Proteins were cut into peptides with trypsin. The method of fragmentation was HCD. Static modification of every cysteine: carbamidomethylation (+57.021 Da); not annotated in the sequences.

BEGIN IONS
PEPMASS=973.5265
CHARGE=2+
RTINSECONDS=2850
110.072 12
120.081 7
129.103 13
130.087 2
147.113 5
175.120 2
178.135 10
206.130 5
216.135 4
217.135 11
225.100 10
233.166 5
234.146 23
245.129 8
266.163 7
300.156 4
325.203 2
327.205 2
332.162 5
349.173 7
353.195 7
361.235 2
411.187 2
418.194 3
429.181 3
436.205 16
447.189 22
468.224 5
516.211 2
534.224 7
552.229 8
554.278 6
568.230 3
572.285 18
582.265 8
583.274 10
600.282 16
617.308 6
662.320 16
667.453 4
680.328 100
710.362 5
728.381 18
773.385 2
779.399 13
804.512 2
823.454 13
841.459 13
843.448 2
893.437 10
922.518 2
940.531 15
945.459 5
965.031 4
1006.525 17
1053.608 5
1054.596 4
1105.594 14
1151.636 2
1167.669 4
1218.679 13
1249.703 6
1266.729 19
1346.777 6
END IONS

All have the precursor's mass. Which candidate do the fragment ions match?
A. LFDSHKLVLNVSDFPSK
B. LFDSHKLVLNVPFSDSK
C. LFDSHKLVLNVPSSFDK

Best fit: B
Looking at matched b and y ions, we get 17 for A, 20 for B and 17 for C.

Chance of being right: 99%
Peak labels: 147.113 is y1 +K, 234.146 is y2 +S, 349.173 is y3 +D, 436.205 is y4 +S, 583.274 is y5 +F, 680.328 is y6 +P, 779.399 is y7 +V, 893.437 is y8 +N, 1006.525 is y9 +L, 1105.594 is y10 +V, 1218.679 is y11 +L, 1346.777 is y12 +K, 843.448 is y15^2 +DSH, 600.282 is b5, 728.381 is b6 +K, 841.459 is b7 +L, 940.531 is b8 +V, 1053.608 is b9 +L, 1167.669 is b10 +N, 1266.729 is b11 +V, 129.103 is y1-H2O, 130.087 is y1-NH3, 216.135 is y2-H2O, 418.194 is y4-H2O, 662.320 is y6-H2O, 582.265 is b5-H2O, 710.362 is b6-H2O, 823.454 is b7-H2O, 922.518 is b8-H2O, 1249.703 is b11-NH3, 233.166 is a2, 572.285 is a5, 217.135 is int PF-CO, 225.100 is int SH, 245.129 is int PF, 266.163 is int HK, 327.205 is int VLN, 332.162 is int PFS, 353.195 is int SHK, 447.189 is int PFSD, 468.224 is int DSHK, 534.224 is int PFSDS, 110.072 is imm. H, 120.081 is imm. F